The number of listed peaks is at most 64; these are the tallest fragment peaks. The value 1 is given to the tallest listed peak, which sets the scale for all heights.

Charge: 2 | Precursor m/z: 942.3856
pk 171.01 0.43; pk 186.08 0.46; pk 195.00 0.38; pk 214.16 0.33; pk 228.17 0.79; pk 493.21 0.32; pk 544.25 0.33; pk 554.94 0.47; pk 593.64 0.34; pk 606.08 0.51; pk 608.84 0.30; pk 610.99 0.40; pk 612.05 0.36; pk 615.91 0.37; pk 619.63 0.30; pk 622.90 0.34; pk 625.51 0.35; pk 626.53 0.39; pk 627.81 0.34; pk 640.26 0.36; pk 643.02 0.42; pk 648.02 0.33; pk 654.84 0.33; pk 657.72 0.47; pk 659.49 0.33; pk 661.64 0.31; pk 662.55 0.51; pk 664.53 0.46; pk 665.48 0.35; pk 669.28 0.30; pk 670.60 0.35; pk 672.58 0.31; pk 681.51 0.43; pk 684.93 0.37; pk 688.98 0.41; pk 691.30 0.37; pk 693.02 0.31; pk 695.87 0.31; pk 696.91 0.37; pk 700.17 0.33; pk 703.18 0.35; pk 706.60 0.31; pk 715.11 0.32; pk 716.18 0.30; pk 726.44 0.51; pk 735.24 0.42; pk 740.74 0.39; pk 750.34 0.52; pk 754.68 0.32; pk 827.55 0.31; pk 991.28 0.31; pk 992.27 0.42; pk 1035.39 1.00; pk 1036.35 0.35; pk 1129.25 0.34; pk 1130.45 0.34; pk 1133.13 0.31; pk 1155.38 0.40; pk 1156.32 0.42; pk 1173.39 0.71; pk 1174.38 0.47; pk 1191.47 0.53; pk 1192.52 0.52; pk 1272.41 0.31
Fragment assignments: none
Ranked matches: unassigned

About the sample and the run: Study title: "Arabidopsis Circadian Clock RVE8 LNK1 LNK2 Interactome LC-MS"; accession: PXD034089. Species sampled: Arabidopsis thaliana. Affinity purification-mass spectrometry was used to find time-of-day-specific protein interactors of the Arabidopsis circadian clock proteins RVE8, LNK1 and LNK2. HFC-tagged baits were purified from 10-day-old seedlings harvested at ZT5 and ZT9 under 12 h light:12 h dark cycles. YFP-COR27 and GFP-COR28 were also purified at ZT9. Conditions of this sample: material: seedlings; medium: half-strength Murashige and Skoog agar with 1% sucrose; setting: 12 h light:12 h dark, 22 °C; treatment: RVE8-HFC bait; genotype: RVE8p::RVE8-HFC in rve8-1 mutant; time: ZT9. Tandem mass spectra were obtained on Orbitrap Fusion Lumos. Expect fragment mass errors of up to 0.5 m/z.